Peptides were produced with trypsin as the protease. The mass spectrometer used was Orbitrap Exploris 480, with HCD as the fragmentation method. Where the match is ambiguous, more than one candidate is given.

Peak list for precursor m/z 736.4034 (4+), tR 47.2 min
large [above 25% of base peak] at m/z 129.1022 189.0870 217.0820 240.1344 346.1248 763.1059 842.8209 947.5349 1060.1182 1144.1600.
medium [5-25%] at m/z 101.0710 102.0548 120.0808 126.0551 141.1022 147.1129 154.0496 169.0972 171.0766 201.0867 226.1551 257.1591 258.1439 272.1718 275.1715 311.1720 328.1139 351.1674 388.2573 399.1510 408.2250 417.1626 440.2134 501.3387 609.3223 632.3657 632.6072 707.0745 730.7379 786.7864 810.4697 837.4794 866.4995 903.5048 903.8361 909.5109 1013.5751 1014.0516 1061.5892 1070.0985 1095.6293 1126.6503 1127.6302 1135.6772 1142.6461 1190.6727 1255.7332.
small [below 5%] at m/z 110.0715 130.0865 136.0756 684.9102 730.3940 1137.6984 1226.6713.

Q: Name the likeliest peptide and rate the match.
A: SEEAPAAPAPKPDDVVLLEQIRDILQK 99%

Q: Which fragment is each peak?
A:
- 147.11: y1
- 275.17: y2
- 388.26: y3
- 501.34: y4
- 1142.65: y9
- 1255.73: y10
- 684.91: y11^2
- 947.53: y16^2
- 1060.12: y18^2
- 707.07: y18^3
- 1095.63: y19^2
- 1144.16: y20^2
- 763.11: y20^3
- 786.79: y21^3
- 810.47: y22^3
- 842.82: y23^3
- 866.50: y24^3
- 909.51: y25^3
- 217.08: b2
- 346.12: b3
- 417.16: b4
- 129.10: y1-18
- 130.09: y1-17
- 257.16: y2-18
- 258.14: y2-17
- 328.11: b3-18
- 399.15: b4-18
- 189.09: a2
- 141.10: internal AP-28
- 169.10: internal AP
- 201.09: internal EA
- 226.16: internal PK
- 240.13: internal APA
- 311.17: internal APAA
- 408.23: internal PAAPA
- 101.07: imm Q
- 102.05: imm E